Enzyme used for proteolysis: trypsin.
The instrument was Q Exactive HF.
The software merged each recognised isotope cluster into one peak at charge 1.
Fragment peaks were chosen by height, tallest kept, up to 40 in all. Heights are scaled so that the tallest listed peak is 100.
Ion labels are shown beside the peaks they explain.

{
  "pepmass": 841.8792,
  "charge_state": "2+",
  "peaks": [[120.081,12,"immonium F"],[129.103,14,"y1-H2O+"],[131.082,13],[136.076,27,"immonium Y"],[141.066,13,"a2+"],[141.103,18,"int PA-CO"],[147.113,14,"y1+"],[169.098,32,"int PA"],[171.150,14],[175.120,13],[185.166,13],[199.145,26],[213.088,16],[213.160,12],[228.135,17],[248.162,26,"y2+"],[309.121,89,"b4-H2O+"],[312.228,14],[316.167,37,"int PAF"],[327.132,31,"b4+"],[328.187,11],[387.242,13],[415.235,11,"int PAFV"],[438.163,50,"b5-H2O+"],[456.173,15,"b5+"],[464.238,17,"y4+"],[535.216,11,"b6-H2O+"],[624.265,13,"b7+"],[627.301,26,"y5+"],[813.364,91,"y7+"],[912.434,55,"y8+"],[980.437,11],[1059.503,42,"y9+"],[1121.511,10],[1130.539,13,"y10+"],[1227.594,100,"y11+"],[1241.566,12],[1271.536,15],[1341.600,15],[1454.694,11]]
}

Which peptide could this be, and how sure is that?
[-17.0265]-QGGTEPAFVGEYTDTK [0.99]

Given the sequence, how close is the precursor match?
The error is -2.0 ppm, given a calculated m/z of 841.8808.

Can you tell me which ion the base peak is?
m/z 1227.594 is labelled y11+, which refers to the last 11 residues (PAFVGEYTDTK), charge 1+.